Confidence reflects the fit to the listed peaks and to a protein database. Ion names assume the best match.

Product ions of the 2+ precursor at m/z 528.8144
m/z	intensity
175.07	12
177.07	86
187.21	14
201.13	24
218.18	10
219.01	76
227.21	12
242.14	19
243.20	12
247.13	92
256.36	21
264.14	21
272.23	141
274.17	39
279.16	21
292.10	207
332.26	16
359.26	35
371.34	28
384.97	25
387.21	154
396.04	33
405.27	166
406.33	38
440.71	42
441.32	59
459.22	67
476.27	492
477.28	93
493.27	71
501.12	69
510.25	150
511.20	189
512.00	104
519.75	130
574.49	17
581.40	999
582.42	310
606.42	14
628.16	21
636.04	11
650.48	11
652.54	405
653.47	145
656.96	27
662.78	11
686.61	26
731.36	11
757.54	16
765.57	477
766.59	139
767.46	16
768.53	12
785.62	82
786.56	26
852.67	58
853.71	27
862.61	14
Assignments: 272.23 y2 +PR, 371.34 y3 +V, 581.40 y5 +PL, 652.54 y6 +A, 765.57 y7 +L, 852.67 y8 +S, 292.10 b2 +(cam)-FS, 405.27 b3 +L, 476.27 b4 +A, 785.62 b7 +PLV, 274.17 b2-H2O, 387.21 b3-H2O, 177.07 a1, 264.14 a2, 519.75 precursor-H2O++, 406.33 b3 M+1, 477.28 b4 M+1, 582.42 y5 M+1, 653.47 y6 M+1, 766.59 y7 M+1, 786.56 b7 M+1, 853.71 y8 M+1
Sequence: (cam)-FSLAPLVPR - favoured, 75%; or none of these - outside chance, 25%

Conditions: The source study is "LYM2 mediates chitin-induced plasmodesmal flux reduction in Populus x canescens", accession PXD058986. The sample was prepared from Populus tremula x Populus alba. The sample: strain: INRA 717-1B4; material: leaf; extract: chitin bead affinity pull-down, SDS-PAGE gel slice in-gel tryptic digest. Digestion protease: trypsin. The data come from LTQ Orbitrap Velos. Fragment masses are of low resolution, good to about 0.5 m/z.